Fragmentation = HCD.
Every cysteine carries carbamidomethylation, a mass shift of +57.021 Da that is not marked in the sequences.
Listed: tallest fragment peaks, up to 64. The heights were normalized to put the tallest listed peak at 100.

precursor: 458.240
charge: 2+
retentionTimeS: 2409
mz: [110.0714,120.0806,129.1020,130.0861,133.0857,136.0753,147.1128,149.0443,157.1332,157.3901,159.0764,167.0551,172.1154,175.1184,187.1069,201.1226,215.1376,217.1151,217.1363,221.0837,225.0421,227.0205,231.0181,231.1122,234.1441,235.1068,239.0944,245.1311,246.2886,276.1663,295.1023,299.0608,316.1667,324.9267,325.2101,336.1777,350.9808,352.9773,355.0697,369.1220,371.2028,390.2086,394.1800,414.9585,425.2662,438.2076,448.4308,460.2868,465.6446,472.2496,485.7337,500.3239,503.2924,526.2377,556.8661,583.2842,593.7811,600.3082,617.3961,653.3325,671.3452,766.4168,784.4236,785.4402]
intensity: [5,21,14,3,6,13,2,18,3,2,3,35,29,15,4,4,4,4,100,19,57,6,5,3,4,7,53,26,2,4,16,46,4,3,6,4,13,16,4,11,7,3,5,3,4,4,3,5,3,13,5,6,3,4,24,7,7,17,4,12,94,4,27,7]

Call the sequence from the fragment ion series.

Precursor neutral mass is 914.465 Da (m/z 458.240, charge state 2+).

y series, C-terminal residue first, counted from water plus a proton (19.018):
y1 147.1128: +128.0950 = K
y2 234.1441: +87.0313 = S
y3 371.2028: +137.0587 = H
y4 472.2496: +101.0468 = T
y5 600.3082: +128.0586 = Q
y6 671.3452: +71.0370 = A
y7 784.4236: +113.0784 = L/I
Step from the final y ion to the whole peptide (MH+): 131.05 = M

b ions, from the N-terminus, starting at a proton (1.007):
b2 245.1311: +244.1238 = possibly F + P, or L/I + M (order not shown)
b3 316.1667: +71.0356 = A

Result: MLAQTHSK, 914.464 Da (calculated). The ladders do not distinguish L from I.

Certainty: 0.99
Peak labels: imm(H) = 110.0714 | y1-H2O = 129.1020 | y1-NH3 = 130.0861 | y1 = 147.1128 | y2-NH3 = 217.1151 | a2 = 217.1363 | y2 = 234.1441 | b2 = 245.1311 | b3 = 316.1667 | y6++ = 336.1777 | y3 = 371.2028 | internal AQTH = 438.2076 | y4 = 472.2496 | y5-NH3 = 583.2842 | y5 = 600.3082 | y6-H2O = 653.3325 | y6 = 671.3452 | y7-H2O = 766.4168 | y7 = 784.4236